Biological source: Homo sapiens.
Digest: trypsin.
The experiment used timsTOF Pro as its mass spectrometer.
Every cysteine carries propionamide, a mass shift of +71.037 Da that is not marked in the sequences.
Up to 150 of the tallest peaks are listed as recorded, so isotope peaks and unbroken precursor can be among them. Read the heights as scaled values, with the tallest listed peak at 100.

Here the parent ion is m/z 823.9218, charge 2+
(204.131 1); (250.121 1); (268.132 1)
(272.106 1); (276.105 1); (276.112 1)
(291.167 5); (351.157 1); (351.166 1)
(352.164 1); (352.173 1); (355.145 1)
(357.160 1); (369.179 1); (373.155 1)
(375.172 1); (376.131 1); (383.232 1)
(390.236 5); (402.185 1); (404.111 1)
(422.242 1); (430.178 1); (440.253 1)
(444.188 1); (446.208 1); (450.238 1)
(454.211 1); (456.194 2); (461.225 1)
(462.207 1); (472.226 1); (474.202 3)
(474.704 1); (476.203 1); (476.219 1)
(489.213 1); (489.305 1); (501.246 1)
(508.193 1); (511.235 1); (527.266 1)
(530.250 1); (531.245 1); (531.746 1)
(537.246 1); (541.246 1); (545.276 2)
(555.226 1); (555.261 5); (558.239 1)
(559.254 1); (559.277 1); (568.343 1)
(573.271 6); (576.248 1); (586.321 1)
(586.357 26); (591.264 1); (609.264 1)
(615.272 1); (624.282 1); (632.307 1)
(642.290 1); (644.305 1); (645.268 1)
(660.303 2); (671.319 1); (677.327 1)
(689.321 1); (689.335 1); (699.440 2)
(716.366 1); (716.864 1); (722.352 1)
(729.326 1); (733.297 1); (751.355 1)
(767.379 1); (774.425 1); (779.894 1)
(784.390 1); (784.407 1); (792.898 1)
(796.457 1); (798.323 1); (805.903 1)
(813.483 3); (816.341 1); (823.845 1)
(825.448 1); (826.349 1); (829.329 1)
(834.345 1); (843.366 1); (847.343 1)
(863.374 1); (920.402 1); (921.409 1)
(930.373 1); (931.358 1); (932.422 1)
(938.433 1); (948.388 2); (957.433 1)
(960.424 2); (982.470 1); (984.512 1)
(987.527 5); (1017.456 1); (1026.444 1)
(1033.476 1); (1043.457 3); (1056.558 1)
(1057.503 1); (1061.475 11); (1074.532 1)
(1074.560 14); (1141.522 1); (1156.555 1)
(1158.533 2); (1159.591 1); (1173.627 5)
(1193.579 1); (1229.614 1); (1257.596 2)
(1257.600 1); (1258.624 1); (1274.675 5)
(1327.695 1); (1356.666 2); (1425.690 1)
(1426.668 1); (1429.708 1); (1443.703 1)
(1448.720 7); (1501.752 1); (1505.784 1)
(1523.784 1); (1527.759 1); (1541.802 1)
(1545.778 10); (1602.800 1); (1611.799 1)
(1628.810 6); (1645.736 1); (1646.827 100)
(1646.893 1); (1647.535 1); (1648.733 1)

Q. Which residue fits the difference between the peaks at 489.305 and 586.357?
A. Here the gap is 97.052, a match for proline (P) with its residue mass of 97.053.

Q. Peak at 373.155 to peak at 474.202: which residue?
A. Here the gap is 101.047, a match for threonine (T) with its residue mass of 101.048.

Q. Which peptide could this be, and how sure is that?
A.
* TPCTVSCNIPVVSGK [99%]

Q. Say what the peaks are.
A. 204.131 is y2, 272.106 is PC internal, 291.167 is y3, 355.145 is b3-H2O, 357.160 is CTV-H2O internal, 373.155 is b3, 375.172 is CTV internal, 376.131 is SCN internal, 383.232 is PVVS internal, 390.236 is y4, 440.253 is PVVSG internal, 446.208 is a4, 456.194 is b4-H2O, 472.226 is PCTV internal, 474.202 is b4, 489.213 is SCNI internal, 489.305 is y5, 545.276 is a5, 555.261 is b5-H2O, 559.254 is PCTVS internal, 568.343 is y6-H2O, 573.271 is b5, 586.357 is y6, 632.307 is a6, 642.290 is b6-H2O, 660.303 is b6, 699.440 is y7, 733.297 is PCTVSC internal, 796.457 is y8-NH3, 813.483 is y8, 816.341 is b7-H2O, 834.345 is b7, 920.402 is a8, 921.409 is a8 isotope, 930.373 is b8-H2O, 931.358 is b8-NH3, 948.388 is b8, 987.527 is y9, 1033.476 is a9, 1043.457 is b9-H2O, 1056.558 is y10-H2O, 1061.475 is b9, 1074.560 is y10, 1158.533 is b10, 1173.627 is y11, 1257.596 is b11, 1274.675 is y12, 1356.666 is b12, 1425.690 is b13-H2O, 1426.668 is b13-NH3, 1443.703 is b13, 1448.720 is y13, 1527.759 is y14-H2O, 1545.778 is y14, 1646.827 is precursor

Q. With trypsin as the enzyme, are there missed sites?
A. Missed sites: 0.